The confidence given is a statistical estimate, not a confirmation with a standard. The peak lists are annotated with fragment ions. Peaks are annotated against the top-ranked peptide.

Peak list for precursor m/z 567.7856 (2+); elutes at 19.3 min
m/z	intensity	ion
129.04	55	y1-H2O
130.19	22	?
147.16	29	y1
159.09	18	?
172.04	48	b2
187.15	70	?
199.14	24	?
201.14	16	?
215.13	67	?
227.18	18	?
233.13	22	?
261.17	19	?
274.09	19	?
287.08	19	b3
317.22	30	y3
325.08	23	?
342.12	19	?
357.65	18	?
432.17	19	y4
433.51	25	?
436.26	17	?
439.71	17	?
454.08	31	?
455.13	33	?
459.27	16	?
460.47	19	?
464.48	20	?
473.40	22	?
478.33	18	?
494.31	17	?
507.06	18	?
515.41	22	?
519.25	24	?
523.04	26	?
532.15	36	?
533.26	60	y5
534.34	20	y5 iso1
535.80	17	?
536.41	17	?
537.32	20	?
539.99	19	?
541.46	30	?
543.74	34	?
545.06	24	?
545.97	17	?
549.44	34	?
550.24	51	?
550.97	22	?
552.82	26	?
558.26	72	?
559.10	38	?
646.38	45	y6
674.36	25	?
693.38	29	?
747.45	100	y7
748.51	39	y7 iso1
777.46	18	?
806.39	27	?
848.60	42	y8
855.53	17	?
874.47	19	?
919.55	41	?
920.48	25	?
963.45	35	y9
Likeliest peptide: GNDTTITDGLK
Confidence in the match: almost certain
Mods: none | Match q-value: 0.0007 | Protein's organism: Ruminiclostridium cellulolyticum | Neutral mass: 1133.557 Da

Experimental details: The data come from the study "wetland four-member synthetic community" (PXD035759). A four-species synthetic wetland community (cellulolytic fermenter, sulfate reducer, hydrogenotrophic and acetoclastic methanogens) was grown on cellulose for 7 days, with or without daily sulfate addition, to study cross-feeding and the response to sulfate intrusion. Sample conditions: organism: Ruminiclostridium cellulolyticum + Desulfovibrio vulgaris + Methanospirillum hungatei + Methanosaeta concilii; strain: H10 + Hildenborough + JF-1 + GP6; material: cells (quad-culture cell pellet); medium: modified VM medium with 10 g/L cellulose. The peptides come from proteins digested with trypsin. Instrument used: LTQ Orbitrap Elite. Fragmentation used: HCD. Low-resolution MS/MS; allow 0.5 m/z on fragment masses.